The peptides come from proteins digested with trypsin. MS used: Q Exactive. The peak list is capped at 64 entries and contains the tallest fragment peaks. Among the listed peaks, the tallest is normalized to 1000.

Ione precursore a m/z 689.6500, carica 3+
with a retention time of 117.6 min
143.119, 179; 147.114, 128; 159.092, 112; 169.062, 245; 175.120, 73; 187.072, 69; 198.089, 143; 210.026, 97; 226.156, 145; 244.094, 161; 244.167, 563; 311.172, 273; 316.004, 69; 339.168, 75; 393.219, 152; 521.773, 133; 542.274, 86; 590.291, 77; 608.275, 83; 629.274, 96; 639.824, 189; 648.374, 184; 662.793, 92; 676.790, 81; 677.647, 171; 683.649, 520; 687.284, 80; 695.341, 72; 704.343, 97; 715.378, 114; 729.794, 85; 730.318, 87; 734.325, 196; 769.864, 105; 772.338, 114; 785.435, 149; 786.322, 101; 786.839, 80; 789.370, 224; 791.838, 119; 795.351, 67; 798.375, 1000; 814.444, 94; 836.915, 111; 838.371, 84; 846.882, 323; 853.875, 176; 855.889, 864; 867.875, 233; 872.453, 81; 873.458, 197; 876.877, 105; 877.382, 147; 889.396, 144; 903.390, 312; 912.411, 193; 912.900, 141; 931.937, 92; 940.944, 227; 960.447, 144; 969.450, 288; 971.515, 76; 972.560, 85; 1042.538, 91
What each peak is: none
What it could be: not identified
Neutral mass: 2065.928 Da